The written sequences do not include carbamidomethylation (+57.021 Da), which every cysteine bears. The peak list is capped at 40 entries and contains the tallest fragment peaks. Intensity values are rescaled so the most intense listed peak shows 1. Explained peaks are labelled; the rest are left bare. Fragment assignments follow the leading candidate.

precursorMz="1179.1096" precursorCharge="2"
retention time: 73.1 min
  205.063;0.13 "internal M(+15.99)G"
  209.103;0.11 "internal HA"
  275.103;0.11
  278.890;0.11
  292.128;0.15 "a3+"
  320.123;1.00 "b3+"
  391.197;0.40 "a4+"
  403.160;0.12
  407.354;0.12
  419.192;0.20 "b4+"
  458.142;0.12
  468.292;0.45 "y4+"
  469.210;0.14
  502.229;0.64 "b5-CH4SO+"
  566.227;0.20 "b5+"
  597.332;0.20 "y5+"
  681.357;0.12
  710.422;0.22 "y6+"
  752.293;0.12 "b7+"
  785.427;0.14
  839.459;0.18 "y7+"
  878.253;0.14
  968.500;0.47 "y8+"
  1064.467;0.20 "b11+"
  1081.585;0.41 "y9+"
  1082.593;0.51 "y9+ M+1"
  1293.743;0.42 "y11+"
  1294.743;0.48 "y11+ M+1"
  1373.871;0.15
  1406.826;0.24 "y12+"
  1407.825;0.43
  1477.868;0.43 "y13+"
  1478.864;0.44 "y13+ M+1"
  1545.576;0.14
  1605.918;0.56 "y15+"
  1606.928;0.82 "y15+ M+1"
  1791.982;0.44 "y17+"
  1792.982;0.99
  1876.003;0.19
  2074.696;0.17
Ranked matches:
- N(+0.98)GFVM(+15.99)GEGAAILVLEELEHALK [95%]
Mass error: +2.6 ppm
Explained intensity: 75%
Backbone bonds with an ion: 13 of 21
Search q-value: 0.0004
Order not fixed by the main ion series: N1-F3, G6-E7, G8-A9, L12-V13, H19-K22

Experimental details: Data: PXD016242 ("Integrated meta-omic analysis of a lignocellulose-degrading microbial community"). The sample: organism: SEM1b microbial consortium (Ruminiclostridium thermocellum, Coprothermobacter proteolyticus, Methanothermobacter thermautotrophicus and others); material: cells from culture; medium: spruce cellulose medium; time: 13 h. Enzyme: trypsin. Instrument: Q Exactive, HCD.